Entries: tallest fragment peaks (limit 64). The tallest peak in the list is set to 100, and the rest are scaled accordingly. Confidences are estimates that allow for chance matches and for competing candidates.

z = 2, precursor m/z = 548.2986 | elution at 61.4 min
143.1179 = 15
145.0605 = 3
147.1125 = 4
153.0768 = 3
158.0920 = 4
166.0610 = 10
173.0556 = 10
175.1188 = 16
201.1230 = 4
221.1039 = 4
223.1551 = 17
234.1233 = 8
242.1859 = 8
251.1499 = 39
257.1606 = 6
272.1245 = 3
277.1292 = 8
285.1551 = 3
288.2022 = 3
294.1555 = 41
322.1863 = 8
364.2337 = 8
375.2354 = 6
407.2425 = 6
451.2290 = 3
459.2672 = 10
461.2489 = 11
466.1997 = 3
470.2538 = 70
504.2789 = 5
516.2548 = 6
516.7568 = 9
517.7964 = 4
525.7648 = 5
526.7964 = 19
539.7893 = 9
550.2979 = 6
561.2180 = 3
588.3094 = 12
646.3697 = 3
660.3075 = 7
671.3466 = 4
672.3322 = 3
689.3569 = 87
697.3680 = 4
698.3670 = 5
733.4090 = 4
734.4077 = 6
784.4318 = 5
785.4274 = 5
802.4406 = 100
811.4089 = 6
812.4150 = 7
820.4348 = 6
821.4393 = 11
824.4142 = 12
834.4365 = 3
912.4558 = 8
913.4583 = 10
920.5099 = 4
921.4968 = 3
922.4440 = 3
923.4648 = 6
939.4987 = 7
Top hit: (carb)-IHLTENGIR (99%)
Modified residues: carbamylation on the N-terminus
Chemical formula: C46H78N16O15
Calculated mass: 1094.5833 Da
Error: -0.6 ppm
Share of listed intensity explained: 59%
Cleavages seen: 7 of 8
Protein's organism: Homo sapiens
Ion assignments: 158.0920: y1-NH3 | 175.1188: y1 | 223.1551: HL-CO internal | 251.1499: HL internal | 285.1551: NGI internal | 288.2022: y2 | 294.1555: b2 | 407.2425: b3 | 459.2672: y4 | 470.2538: y8++ | 539.7893: precursor-NH3++ | 588.3094: y5 | 671.3466: y6-H2O | 672.3322: y6-NH3 | 689.3569: y6 | 784.4318: y7-H2O | 802.4406: y7 | 939.4987: y8

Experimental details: The sample comes from Homo sapiens. Sample details: strain: NB4; material: cells; medium: RPMI-1640; method: label-free nanoLC-MS/MS, Q Exactive, Top10 HCD. Protease used: trypsin. The experiment used HCD for fragmentation.